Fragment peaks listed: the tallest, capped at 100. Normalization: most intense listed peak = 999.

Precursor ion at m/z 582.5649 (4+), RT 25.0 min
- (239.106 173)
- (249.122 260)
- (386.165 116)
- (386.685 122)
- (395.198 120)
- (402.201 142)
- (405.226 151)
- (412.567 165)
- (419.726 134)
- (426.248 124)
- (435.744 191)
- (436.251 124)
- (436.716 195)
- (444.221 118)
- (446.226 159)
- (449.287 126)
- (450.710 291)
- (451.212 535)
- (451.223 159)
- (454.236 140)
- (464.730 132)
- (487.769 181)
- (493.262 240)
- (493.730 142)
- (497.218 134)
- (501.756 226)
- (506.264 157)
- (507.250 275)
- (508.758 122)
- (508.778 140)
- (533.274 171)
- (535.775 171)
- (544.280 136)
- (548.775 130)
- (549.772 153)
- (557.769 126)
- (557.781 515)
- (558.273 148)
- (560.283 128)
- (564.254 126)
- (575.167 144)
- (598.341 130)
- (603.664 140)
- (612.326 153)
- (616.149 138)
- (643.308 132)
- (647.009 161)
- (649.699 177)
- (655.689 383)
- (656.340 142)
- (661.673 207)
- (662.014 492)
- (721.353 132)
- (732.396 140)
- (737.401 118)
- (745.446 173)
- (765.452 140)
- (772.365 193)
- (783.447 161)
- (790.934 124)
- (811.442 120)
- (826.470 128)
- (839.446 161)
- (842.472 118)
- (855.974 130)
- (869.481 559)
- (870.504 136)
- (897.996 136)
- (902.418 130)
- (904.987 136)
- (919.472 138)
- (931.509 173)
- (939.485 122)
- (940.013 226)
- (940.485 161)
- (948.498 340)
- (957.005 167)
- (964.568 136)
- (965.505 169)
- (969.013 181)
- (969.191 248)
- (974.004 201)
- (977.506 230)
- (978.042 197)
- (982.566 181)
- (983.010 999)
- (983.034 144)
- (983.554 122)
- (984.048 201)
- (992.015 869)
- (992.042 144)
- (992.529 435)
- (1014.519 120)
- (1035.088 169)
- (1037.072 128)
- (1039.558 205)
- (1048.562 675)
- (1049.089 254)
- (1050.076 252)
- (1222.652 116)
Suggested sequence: FEKTHEQLTPLVRSAGTSLVN, 99%
PTMs: none | Monoisotopic mass: 2326.2281 Da | Error: +1.0 ppm | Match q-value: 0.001 | Source protein: Apolipoprotein A-II (Apoa2, P09813) | Residues: 65-85 | Organism: Mus musculus | Neutral mass: 2326.230 Da | Residues whose order the peaks leave open: F1-T4, P10-A15, G16-T17
Ion assignments: 249.122 a2, 386.685 b6²⁺, 450.710 b7²⁺, 506.264 b4, 507.250 b8²⁺, 548.775 b9-H2O²⁺, 557.781 b9²⁺, 598.341 y12-H2O²⁺, 643.308 b5, 661.673 b18³⁺, 732.396 b20³⁺, 772.365 b6, 869.481 b15²⁺, 939.485 b17-H2O²⁺, 948.498 b17²⁺, 983.010 b18-H2O²⁺, 992.015 b18²⁺, 1039.558 b19-H2O²⁺, 1048.562 b19²⁺

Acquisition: The sample was obtained from Mus musculus. Recorded for this sample: material: plasma; extract: endogenous peptide extract. Sample preparation did not include digestion with a protease. The measurements were made on timsTOF HT.